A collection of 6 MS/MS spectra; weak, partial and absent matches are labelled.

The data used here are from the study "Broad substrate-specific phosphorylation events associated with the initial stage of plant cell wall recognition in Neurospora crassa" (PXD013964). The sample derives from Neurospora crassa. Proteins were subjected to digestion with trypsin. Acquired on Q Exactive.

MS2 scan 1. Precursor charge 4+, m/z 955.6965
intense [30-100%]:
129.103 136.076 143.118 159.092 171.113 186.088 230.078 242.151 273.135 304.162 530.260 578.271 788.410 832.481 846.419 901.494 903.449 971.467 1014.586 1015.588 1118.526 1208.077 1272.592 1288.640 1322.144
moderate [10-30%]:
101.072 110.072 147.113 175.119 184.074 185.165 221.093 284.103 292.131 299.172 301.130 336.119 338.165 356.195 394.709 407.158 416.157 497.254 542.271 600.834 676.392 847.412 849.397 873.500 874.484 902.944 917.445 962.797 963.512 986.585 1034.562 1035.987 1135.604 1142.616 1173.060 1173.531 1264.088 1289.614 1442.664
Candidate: AVANWNDYGALVEAC(cam)IEHGEAMKGISNAGMKPEER isolated at M+2, possible, 60% or AVANWN(deam)DYGALVEAC(cam)IEHGEAMKGISNAGMKPEER isolated at M+1, unlikely, 35%
A deamidated peptide is hard to tell from a heavier isotope of the unmodified one.
Protein: Probable pyridoxal 5'-phosphate synthase subunit pdx-1 (pdx-1, Q9C1K6) | Position in protein: 268-302
Annotation for the leading candidate:
110.072 → imm H
136.076 → imm Y
143.118 → a2
159.092 → imm W
171.113 → b2
175.119 → y1
186.088 → AN internal
221.093 → YG internal
230.078 → ND internal
242.151 → b3
273.135 → NW-CO internal
292.131 → YGA internal
301.130 → NW internal
304.162 → y2
336.119 → DYG internal
356.195 → b4
407.158 → DYGA internal
416.157 → WND internal
530.260 → y4
542.271 → b5
846.419 → y7
902.944 → y17 2+
903.449 → y17 2+ M+1
917.445 → y8
971.467 → y18 2+
1035.987 → b19 2+
1118.526 → y10
1208.077 → y22 2+
1264.088 → y23-NH3 2+
1272.592 → y23 2+
1288.640 → y12
1322.144 → y24 2+
1442.664 → y27 2+

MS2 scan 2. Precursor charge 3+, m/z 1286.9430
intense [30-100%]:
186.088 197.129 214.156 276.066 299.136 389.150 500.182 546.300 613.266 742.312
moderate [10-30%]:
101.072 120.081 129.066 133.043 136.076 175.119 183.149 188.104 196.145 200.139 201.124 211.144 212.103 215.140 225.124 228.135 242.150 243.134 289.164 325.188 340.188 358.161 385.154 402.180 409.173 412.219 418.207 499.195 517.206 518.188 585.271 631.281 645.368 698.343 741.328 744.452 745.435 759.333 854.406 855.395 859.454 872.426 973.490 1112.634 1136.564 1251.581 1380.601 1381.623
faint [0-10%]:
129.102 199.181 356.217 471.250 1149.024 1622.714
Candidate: QLC(cam)DLELILN(deam)GGFSPLEGFMNQEDYNDVVKENR isolated at M+1, likely, 80% or QLC(cam)DLELILNGGFSPLEGFMNQEDYNDVVKENR isolated at M+2, unlikely, 10%
A deamidated peptide is hard to tell from a heavier isotope of the unmodified one.
Protein: Sulfate adenylyltransferase (cys-11, Q7SE75) | Position in protein: 40-72
Annotation for the leading candidate:
101.072 → a1
120.081 → imm F
133.043 → imm C(cam)
136.076 → imm Y
175.119 → y1
183.149 → PL-CO internal
211.144 → PL internal
214.156 → a2
215.140 → LE-CO internal
225.124 → b2-NH3
242.150 → b2
243.134 → LE internal
276.066 → C(cam)D internal
289.164 → y2
340.188 → PLE internal
356.217 → LEL internal
358.161 → DLE internal
385.154 → b3-NH3
389.150 → LC(cam)D internal
402.180 → b3
418.207 → y3
499.195 → b4-H2O
500.182 → b4-NH3
517.206 → b4
518.188 → C(cam)DLE internal
546.300 → y4
613.266 → b5-NH3
645.368 → y5
741.328 → b6-H2O
742.312 → b6-NH3
759.333 → b6
854.406 → b7-H2O
855.395 → b7-NH3
859.454 → y7
872.426 → b7
973.490 → y8
1136.564 → y9
1149.024 → y19 2+
1251.581 → y10
1380.601 → y24 2+
1622.714 → y13

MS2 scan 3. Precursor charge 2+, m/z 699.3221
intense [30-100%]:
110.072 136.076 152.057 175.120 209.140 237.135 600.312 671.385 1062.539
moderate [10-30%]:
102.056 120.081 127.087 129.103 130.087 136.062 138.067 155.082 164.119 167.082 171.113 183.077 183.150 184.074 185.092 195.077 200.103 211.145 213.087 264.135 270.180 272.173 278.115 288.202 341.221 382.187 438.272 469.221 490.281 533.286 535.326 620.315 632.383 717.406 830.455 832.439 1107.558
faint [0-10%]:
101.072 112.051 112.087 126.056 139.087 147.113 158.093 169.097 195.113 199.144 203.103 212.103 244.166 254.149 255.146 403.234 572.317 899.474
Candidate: HVYS(ph)PLSPNFR isolated at M+1, likely, 75% or something else, unlikely, 25%
Annotation:
110.072 → imm H
112.087 → imm R-NH3
120.081 → imm F
136.076 → imm Y
158.093 → y1-NH3
175.120 → y1
209.140 → a2
237.135 → b2
382.187 → b3-H2O
469.221 → b4-H3PO4
533.286 → y4
620.315 → y5
830.455 → y7
899.474 → y8-H3PO4
1062.539 → y9-H3PO4

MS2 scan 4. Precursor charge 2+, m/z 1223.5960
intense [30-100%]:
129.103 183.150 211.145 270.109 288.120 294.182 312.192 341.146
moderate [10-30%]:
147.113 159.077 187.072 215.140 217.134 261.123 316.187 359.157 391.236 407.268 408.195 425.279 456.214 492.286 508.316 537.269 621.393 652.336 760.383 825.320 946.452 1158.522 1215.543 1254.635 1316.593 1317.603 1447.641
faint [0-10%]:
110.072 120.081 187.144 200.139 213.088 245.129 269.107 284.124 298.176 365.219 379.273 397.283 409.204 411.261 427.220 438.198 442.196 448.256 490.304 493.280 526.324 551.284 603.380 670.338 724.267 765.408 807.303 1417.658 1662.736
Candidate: DATAPITITLMTGPDADHMTPFK isolated at M+2, confident, 99%
Modifications: none | Protein: Anchored cell wall protein 2 (acw-2, Q7SGG5) | Position in protein: 40-62 | Order taken from the database: D1-A2, I6-T7, I8-L10, P14-D15, A16-D17, H18-M19
Annotation:
110.072 → imm H
120.081 → imm F
129.103 → y1-H2O
147.113 → y1
159.077 → a2
183.150 → PI-CO internal
187.072 → b2
187.144 → IT-CO internal
211.145 → PI internal
213.088 → PD internal
215.140 → IT internal
217.134 → PF-CO internal
245.129 → PF internal
269.107 → HM internal
270.109 → b3-H2O
284.124 → PDA internal
288.120 → b3
294.182 → y2
298.176 → TIT-H2O internal
312.192 → PIT internal
316.187 → TIT internal
341.146 → b4-H2O
359.157 → b4
391.236 → y3
425.279 → PITI internal
438.198 → b5-H2O
456.214 → b5
492.286 → y4
526.324 → PITIT internal
551.284 → b6-H2O
652.336 → b7-H2O
670.338 → b7
760.383 → y6
765.408 → b8-H2O
946.452 → y8
1158.522 → y10
1215.543 → y11
1316.593 → y12
1317.603 → y12 M+1
1447.641 → y13

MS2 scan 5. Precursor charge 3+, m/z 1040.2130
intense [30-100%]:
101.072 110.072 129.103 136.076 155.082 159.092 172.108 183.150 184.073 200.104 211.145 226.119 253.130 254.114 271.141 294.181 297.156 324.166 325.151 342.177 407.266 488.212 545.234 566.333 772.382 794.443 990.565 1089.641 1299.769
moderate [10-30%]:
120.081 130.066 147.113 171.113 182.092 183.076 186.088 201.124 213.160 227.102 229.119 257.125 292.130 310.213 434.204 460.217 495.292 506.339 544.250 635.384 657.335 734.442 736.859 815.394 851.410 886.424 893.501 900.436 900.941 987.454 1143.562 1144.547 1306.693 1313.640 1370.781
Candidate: QAAAYGIGVAAHHGGQAWAPLVGQAVEVLFK isolated at M+2, likely, 65% or QAAAYGIGVAAHHGGQ(deam)AWAPLVGQAVEVLFK isolated at M+1, unlikely, 25%
A deamidated peptide is hard to tell from a heavier isotope of the unmodified one.
Protein: Importin subunit beta-3 (NCU02357, Q7S4W9) | Position in protein: 927-957
Annotation for the leading candidate:
101.072 → a1
110.072 → imm H
120.081 → imm F
129.103 → y1-H2O
136.076 → imm Y
147.113 → y1
159.092 → imm W
171.113 → GI internal
172.108 → a2
182.092 → b2-H2O
183.076 → b2-NH3
183.150 → PL-CO internal
186.088 → GQ internal
200.104 → b2
201.124 → VE-CO internal
211.145 → PL internal
213.160 → LV internal
229.119 → VE internal
253.130 → b3-H2O
254.114 → b3-NH3
257.125 → GQA internal
271.141 → b3
292.130 → AYG internal
294.181 → y2
310.213 → PLV internal
324.166 → b4-H2O
325.151 → b4-NH3
342.177 → b4
407.266 → y3
488.212 → b5-NH3
495.292 → PLVGQ internal
506.339 → y4
544.250 → b6-H2O
545.234 → b6-NH3
566.333 → PLVGQA internal
635.384 → y5
657.335 → b7-H2O
734.442 → y6
736.859 → b16-NH3 2+
772.382 → b17-NH3 2+
900.436 → b19-H2O 2+
900.941 → b19-NH3 2+
990.565 → y9
1089.641 → y10
1299.769 → y12
1306.693 → y26 2+
1370.781 → y13

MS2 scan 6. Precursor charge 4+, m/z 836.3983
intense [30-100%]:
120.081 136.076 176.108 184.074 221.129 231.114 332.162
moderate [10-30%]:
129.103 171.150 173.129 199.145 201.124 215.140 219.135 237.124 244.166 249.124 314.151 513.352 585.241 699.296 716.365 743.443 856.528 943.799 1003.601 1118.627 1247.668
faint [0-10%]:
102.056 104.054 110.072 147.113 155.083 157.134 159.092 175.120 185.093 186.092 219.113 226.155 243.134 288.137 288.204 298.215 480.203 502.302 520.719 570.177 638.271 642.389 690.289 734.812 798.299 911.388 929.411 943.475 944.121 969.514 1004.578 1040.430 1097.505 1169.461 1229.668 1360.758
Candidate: FTTYPGMGHSAC(cam)LEELDAIEDFLTERLPK isolated at M+2, probable, 90%
Modifications: carbamidomethylation on C12 | Protein: Acyl-protein thioesterase 1 (B2J23.070, Q9HFJ5) | Position in protein: 206-234 | Order taken from the database: F1-T2, T3-A18, R26-L27
Annotation:
102.056 → imm E
104.054 → imm M
110.072 → imm H
120.081 → imm F
129.103 → y1-H2O
136.076 → imm Y
147.113 → y1
155.083 → PG internal
215.140 → LT internal
221.129 → a2
226.155 → y2-H2O
231.114 → b2-H2O
243.134 → LE internal
244.166 → y2
249.124 → b2
332.162 → b3-H2O
480.203 → PGMGH internal
502.302 → y8 2+
513.352 → y4
642.389 → y5
743.443 → y6
856.528 → y7
1003.601 → y8
1118.627 → y9
1229.668 → y10-H2O
1247.668 → y10
1360.758 → y11